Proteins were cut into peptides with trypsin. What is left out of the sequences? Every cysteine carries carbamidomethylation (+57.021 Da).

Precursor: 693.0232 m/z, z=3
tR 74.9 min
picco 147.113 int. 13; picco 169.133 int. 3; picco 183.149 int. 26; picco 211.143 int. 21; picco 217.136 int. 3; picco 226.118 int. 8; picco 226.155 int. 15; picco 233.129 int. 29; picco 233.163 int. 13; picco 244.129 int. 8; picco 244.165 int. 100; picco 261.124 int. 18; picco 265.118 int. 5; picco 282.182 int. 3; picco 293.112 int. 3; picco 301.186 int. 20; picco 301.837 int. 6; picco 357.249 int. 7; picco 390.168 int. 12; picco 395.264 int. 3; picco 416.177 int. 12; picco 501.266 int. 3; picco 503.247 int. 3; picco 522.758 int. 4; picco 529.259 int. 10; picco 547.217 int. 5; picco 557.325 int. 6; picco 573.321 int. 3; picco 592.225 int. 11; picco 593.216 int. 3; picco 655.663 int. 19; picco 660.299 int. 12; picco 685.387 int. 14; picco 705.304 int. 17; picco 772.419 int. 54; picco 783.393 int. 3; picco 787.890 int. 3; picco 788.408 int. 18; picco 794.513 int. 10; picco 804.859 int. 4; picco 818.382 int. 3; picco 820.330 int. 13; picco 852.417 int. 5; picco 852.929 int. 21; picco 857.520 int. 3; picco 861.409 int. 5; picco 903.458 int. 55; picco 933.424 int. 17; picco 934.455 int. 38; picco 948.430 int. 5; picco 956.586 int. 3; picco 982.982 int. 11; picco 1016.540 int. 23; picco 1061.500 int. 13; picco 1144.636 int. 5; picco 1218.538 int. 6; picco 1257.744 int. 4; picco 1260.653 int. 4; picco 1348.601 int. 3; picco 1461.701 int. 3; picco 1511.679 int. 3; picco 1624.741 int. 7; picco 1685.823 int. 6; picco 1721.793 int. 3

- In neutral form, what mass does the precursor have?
  From (m/z − 1.00728) × 3 we get 2076.048 Da.

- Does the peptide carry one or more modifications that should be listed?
  Negative.

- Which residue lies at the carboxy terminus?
  K, that is, lysine.

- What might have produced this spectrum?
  {"LPYESDIDKLMSGAAEIPK": "99%"}

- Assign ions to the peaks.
  y1 147.113
a2 183.149
b2 211.143
y2-H2O 226.155
internal-PY-CO 233.129
internal-DK 244.129
y2 244.165
internal-PY 261.124
internal-YE-CO 265.118
internal-YE 293.112
y3 357.249
internal-PYE 390.168
b4 503.247
y5 557.325
internal-PYESD 592.225
y7 685.387
b6 705.304
y8 772.419
b7 818.382
y16^2 852.417
y9 903.458
b8 933.424
y10 1016.540
b9 1061.500
y11 1144.636
y16-H2O 1685.823

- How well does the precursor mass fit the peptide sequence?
  Error in ppm: +1.4 (calculated m/z 693.0222).

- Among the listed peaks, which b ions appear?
  b2, b4, b6, b7, b8 and b9.

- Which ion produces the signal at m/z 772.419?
  mz=772.419; ion=y8; description=the last 8 residues (SGAAEIPK), charge 1+